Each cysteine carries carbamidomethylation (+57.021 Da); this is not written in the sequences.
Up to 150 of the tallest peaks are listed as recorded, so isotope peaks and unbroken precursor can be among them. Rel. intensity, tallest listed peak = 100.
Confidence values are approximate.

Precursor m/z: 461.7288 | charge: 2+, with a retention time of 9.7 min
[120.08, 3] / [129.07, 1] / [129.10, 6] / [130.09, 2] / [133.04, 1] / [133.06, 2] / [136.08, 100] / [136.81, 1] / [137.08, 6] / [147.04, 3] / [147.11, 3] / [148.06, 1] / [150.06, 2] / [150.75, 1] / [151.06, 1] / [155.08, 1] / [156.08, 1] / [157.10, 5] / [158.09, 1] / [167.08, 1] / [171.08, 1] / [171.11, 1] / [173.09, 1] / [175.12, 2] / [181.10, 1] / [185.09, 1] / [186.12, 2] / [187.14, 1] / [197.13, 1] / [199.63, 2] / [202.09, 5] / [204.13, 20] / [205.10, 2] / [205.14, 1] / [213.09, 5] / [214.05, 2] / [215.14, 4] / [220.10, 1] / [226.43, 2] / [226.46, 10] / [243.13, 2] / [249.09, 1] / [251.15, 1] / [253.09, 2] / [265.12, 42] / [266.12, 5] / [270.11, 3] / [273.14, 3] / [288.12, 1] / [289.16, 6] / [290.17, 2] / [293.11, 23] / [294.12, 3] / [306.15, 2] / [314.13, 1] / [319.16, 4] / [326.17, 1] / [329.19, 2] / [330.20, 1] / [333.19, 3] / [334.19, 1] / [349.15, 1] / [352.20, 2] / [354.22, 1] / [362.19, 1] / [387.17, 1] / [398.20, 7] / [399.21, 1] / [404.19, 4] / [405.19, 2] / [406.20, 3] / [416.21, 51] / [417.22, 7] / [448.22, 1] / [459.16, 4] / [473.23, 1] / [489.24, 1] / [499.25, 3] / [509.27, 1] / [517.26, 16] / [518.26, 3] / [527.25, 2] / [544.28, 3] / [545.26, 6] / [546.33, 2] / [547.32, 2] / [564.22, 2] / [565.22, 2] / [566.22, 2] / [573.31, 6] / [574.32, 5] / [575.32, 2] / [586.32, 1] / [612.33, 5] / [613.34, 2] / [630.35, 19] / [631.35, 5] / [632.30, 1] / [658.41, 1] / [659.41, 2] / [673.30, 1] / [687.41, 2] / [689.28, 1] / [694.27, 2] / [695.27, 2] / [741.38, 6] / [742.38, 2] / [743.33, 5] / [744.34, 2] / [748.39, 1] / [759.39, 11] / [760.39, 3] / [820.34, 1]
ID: YELTPDGK
Estimated probability: 99%
Molecular formula: C41H63N9O15
Calculated monoisotopic mass: 921.4444 Da
Mass error: -1.4 ppm
Bond coverage: 7 of 7
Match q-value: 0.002
Species: Homo sapiens
Neutral mass: 921.443 Da
Order not fixed by the main ion series: none
Assignments:
Y immonium	136.08
y(4)	416.21
a(2)	265.12
b(2)	293.11
y(2)	204.13
y(6)	630.35
y(5)	517.26
y(7)	759.39
y(4) iso1	417.22
y(4)-18	398.20
Y immonium iso1	137.08
y(1)-18	129.10
y(7)-18	741.38
y(6)-18	612.33
y(6) iso1	631.35
a(2) iso1	266.12
int PD	213.09
y(3)	319.16
int LT	215.14
y(1)	147.11
b(2) iso1	294.12
y(5)-18	499.25
int PDG	270.11
y(7) iso1	760.39
b(3)	406.20
y(5) iso1	518.26
y(2)-18	186.12
y(7)-18 iso1	742.38
y(1)-17	130.09
y(6)-18 iso1	613.34
int EL	243.13
y(4)-18 iso1	399.21
int PD-28	185.09
int LT-28	187.14
int TPD	314.13
y(2) iso1	205.14
b(4)-18	489.24
int LT-18	197.13

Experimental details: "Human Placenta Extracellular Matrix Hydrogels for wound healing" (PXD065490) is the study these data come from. The sample originates from Homo sapiens. Conditions of this sample: material: decellularized placental extracellular matrix. The proteins were cleaved with trypsin. Spectrometer: Orbitrap Exploris 480.